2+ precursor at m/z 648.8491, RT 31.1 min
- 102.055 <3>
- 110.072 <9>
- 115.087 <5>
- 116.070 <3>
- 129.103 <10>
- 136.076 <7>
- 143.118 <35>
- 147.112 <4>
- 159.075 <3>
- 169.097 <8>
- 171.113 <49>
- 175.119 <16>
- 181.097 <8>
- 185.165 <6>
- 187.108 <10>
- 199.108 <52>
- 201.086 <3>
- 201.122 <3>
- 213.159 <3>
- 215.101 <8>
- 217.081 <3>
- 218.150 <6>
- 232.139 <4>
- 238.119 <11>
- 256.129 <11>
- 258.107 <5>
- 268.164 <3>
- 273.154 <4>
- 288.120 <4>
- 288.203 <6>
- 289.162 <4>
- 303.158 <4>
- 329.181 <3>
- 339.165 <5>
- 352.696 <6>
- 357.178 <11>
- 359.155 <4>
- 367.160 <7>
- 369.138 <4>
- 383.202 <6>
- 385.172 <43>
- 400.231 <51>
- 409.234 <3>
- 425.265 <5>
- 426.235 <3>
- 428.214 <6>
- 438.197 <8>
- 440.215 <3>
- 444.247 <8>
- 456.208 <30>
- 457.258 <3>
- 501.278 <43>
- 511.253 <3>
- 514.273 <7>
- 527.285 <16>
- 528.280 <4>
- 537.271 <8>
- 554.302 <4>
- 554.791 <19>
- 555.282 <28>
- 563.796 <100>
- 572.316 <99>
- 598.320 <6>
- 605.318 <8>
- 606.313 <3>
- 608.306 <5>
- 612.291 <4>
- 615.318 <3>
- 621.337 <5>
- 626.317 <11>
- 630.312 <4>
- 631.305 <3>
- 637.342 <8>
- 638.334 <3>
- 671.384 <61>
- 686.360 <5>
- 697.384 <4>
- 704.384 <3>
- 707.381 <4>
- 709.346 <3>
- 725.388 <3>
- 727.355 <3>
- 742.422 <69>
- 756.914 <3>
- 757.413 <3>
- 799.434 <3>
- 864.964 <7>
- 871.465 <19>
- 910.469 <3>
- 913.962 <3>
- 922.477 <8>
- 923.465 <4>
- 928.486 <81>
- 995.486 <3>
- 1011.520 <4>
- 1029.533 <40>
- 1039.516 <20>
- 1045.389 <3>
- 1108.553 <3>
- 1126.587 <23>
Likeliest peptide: GLPTGEAVATPAGR (near certain)
PTMs: none | Chemical formula: C55H93N17O19 | Precursor mass error: +0.2 ppm | From protein: Macro domain-containing protein (FRAAL0952, Q0RS47) | Location: 59-72 | Species: Frankia alni
Ions assigned:
- 175.119: y1
- 232.139: y2
- 400.231: y4
- 501.278: y5
- 572.316: y6
- 671.384: y7
- 742.422: y8
- 871.465: y9
- 928.486: y10
- 1029.533: y11
- 1126.587: y12
- 563.796: y12++
- 171.113: b2
- 268.164: b3
- 426.235: b5
- 555.282: b6
- 626.317: b7
- 725.388: b8
- 383.202: y4-NH3
- 554.302: y6-H2O
- 910.469: y10-H2O
- 1011.520: y11-H2O
- 554.791: y12-H2O++
- 537.271: b6-H2O
- 608.306: b7-H2O
- 143.118: a2
- 527.285: a6
- 598.320: a7
- 697.384: a8
- 159.075: TG internal
- 169.097: PA internal
- 181.097: PT-H2O internal
- 199.108: PT internal
- 201.086: EA internal
- 238.119: PTG-H2O internal
- 256.129: PTG internal
- 258.107: GEA internal
- 288.120: TGE internal
- 357.178: GEAV internal
- 359.155: TGEA internal
- 385.172: PTGE internal
- 456.208: PTGEA internal
- 102.055: imm. E

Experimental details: The sample originates from Frankia alni ACN14a. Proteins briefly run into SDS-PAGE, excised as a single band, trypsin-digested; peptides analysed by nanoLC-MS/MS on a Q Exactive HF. Experimental condition: strain: ACN14a. Peptides were generated by digestion with trypsin.